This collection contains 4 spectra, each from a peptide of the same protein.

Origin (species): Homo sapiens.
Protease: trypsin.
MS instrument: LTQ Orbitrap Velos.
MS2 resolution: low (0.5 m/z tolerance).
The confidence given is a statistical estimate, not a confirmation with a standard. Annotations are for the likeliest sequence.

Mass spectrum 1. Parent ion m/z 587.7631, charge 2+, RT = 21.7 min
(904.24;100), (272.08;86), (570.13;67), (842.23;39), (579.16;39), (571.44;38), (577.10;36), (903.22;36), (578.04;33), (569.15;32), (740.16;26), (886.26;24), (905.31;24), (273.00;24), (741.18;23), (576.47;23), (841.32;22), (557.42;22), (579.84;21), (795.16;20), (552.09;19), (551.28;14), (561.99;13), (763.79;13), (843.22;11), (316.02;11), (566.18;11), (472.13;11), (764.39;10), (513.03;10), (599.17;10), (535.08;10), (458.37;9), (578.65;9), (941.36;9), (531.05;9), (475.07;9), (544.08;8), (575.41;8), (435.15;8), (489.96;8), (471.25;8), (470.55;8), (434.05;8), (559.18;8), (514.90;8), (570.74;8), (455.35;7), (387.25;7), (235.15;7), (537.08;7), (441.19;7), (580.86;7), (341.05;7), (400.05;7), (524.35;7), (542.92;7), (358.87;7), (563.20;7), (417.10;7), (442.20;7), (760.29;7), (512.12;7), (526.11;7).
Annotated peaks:
272.08  y2
489.96  y4
577.10  y5
740.16  y6
841.32  y7
470.55  y8^2+
435.15  b4
903.22  b8
472.13  y4-H2O
559.18  y5-H2O
316.02  b3-H2O
417.10  b4-H2O
760.29  a7
578.65  p-H2O^2+
Possible peptides:
* FSVTYSCDPR (99%)

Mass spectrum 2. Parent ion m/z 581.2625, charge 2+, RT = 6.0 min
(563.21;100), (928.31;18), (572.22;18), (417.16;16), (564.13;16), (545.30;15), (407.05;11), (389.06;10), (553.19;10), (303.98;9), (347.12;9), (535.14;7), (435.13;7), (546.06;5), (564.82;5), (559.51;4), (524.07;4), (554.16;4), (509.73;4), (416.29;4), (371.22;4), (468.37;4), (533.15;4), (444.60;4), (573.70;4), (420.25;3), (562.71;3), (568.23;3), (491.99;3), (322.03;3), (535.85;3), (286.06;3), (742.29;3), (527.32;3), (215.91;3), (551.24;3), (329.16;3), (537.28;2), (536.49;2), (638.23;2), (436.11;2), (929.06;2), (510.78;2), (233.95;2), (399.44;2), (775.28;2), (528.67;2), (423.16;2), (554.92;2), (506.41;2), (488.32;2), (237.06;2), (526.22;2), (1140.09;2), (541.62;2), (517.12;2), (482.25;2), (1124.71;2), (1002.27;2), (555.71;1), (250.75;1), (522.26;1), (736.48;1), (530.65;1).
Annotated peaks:
233.95  y2
420.25  y4
535.14  y5
638.23  y6
444.60  y8^2+
524.07  b5
742.29  b7
407.05  b8^2+
928.31  b9
572.22  p-H2O^2+
Possible peptides:
* SSVIHCDADSK (99%)

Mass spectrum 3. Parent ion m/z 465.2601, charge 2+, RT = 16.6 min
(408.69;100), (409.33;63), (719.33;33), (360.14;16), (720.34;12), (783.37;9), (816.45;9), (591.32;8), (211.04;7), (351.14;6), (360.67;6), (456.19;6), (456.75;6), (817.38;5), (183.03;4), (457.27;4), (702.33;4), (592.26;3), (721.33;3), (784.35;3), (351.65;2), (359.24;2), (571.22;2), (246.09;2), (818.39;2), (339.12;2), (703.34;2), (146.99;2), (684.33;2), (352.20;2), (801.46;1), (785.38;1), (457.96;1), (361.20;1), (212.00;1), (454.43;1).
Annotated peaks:
246.09  y2
359.24  y3
591.32  y5
719.33  y6
360.14  y6^2+
816.45  y7
408.69  y7^2+
211.04  b2
571.22  b5
684.33  b6
783.37  b7
702.33  y6-NH3
351.14  y6-H2O^2+
183.03  a2
456.19  p-H2O^2+
592.26  y5 isotope
703.34  y6-NH3 isotope
720.34  y6 isotope
784.35  b7 isotope
817.38  y7 isotope
Possible peptides:
* LPQCEIVK (99%)

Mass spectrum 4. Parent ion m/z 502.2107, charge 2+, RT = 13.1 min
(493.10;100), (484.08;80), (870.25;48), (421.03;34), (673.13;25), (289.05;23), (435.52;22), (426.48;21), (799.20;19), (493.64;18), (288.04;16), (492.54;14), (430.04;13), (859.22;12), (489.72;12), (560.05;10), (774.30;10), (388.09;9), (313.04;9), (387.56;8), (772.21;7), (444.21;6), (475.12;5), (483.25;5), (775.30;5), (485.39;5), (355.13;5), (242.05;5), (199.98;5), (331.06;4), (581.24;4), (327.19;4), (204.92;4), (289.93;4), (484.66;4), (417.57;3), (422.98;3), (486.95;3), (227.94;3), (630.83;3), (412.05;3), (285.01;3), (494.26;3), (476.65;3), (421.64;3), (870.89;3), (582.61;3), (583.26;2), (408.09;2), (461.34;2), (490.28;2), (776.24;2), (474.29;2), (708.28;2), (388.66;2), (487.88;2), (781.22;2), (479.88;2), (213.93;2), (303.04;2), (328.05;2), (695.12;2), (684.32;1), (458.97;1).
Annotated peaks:
204.92  y2
422.98  y4
560.05  y5
673.13  y6
772.21  y7
859.22  y8
430.04  y8^2+
331.06  b4
444.21  b5
581.24  b6
799.20  b8
870.25  b9
435.52  b9^2+
421.03  y8-H2O^2+
213.93  b3-H2O
313.04  b4-H2O
781.22  b8-H2O
493.10  p-H2O^2+
Possible peptides:
* GSSVIHCDAD (99%)

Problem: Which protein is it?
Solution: C4b-binding protein alpha chain (C4BPA, P04003).

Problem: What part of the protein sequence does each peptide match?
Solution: LPQCEIVK (167-174), FSVTYSCDPR (197-206), GSSVIHCDAD (275-284), SSVIHCDADSK (276-286).

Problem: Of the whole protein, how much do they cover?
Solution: Coverage by residue: 30 of 597 (5%).